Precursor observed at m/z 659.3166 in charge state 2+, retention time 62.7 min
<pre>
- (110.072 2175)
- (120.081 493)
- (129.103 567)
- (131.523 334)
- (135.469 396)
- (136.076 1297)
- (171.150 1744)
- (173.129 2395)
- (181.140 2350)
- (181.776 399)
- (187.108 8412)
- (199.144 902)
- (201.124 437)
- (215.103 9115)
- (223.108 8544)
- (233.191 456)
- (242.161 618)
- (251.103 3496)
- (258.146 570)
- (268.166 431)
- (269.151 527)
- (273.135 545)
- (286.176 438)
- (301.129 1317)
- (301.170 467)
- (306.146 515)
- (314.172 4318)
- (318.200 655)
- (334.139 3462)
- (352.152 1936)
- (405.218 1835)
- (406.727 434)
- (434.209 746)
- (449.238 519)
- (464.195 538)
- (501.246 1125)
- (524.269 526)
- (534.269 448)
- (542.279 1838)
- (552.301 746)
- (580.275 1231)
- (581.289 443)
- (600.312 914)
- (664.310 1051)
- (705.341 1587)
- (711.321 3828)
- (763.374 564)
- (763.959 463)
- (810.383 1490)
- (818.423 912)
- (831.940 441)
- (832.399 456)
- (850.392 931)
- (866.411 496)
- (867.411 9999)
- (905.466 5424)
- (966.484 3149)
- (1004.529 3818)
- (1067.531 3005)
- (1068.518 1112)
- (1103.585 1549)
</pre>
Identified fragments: y1+ (181.140); y2+ (318.200); y3+ (449.238); y4+ (580.275); y5+ (711.321); y6+ (810.383); y7+ (867.411); y7++ (434.209); y8+ (966.484); y9+ (1067.531); y9++ (534.269); b2+ (251.103); b3+ (352.152); y2-NH3+ (301.170); y7-NH3+ (850.392); b3-H2O+ (334.139); a2+ (223.108); internal-TV-CO (173.129); internal-TV (201.124); internal-TVG (258.146); Imm-H (110.072); Imm-Y (136.076)
Proposed sequence: SYTVGVMMMHR(+6.02)
Probability: 0.99
Could also be: none close
Calculated monoisotopic mass: 1316.6135 Da; Explained intensity: 48%; Protein: Serpin H1 (SERPINH1, P50454); Taxon: Homo sapiens; Measured neutral mass: 1316.619 Da; Order not fixed by the main ion series: S1-Y2

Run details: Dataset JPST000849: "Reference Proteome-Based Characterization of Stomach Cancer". Sample species: Homo sapiens. Recorded for this sample: strain: SNU-1; material: cells; health: stomach cancer; fraction: fraction 7. Protein digestion was performed with trypsin. Mass spectrometer Q Exactive, fragmentation HCD.